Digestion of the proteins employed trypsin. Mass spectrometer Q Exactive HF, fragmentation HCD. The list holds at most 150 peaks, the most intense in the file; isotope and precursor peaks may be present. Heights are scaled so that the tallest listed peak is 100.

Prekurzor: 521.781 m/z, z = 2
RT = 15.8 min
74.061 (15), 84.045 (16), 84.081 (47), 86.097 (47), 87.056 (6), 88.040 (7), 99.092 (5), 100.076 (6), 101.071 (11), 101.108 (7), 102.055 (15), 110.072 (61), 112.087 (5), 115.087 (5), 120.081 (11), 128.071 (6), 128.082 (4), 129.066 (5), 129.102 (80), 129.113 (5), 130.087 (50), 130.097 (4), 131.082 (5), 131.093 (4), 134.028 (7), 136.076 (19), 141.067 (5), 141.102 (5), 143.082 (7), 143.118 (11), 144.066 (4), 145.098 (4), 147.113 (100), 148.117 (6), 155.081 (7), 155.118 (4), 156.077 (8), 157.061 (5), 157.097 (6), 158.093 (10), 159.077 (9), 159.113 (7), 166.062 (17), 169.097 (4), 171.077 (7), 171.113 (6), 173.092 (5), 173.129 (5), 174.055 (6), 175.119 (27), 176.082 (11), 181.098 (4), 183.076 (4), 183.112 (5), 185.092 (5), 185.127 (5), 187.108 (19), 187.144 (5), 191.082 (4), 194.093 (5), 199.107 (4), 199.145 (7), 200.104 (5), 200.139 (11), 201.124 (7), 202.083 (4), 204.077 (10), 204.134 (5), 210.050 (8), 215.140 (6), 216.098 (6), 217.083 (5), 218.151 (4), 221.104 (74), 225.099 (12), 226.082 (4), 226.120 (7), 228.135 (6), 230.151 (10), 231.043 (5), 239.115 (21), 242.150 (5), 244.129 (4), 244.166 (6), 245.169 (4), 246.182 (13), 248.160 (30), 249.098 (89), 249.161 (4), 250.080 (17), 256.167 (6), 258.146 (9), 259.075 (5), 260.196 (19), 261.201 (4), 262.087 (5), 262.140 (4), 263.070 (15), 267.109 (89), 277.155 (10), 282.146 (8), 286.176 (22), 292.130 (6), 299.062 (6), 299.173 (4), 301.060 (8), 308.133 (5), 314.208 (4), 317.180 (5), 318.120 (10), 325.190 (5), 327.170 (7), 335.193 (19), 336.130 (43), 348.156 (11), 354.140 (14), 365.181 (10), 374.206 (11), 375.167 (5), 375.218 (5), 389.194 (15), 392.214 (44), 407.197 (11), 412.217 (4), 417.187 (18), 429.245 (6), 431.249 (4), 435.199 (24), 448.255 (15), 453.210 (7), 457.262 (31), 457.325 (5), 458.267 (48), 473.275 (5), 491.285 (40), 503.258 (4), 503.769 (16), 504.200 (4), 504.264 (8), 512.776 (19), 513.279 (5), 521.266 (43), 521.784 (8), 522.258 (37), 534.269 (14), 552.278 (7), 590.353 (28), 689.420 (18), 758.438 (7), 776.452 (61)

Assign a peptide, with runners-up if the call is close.
EHSVVVGSTK
How sure: firm
Also possible: n/a

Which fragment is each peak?
immonium T 74.061, immonium E-H2O 84.045, immonium K-NH3 84.081, immonium K 101.108, a1 102.055, immonium H 110.072, y1-H2O 129.102, y1-NH3 130.087, y1 147.113, y1+i 148.117, int(VG) 157.097, int(SV-CO) 159.113, int(SV-H2O) 169.097, int(SV) 187.108, int(VV) 199.145, int(HS) 225.099, int(VGS-H2O) 226.120, y2-H2O 230.151, a2 239.115, int(VGS) 244.129, y2 248.160, b2-H2O 249.098, int(VVG) 256.167, b2 267.109, int(SVV) 286.176, y3-H2O 317.180, y3 335.193, b3-H2O 336.130, b3 354.140, y4-H2O 374.206, b8-H2O^2 389.194, y4 392.214, b4-H2O 435.199, y9-H2O^2 448.255, b4 453.210, y9^2 457.262, y5-H2O 473.275, y5 491.285, prec-H2O^2 512.776, prec-H2O^2+i 513.279, prec^2 521.784, b5-H2O 534.269, b5 552.278, y6 590.353, y7 689.420, y8-H2O 758.438, y8 776.452

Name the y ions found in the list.
y1, y2, y3, y4, y5, y6, y7, y8 and y9.

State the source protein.
D-aspartate oxidase 2 (ddo-2, Q19564, Caenorhabditis elegans), residues 229 to 238.

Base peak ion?
m/z 147.113 is y1: the last residue (K), charge 1+.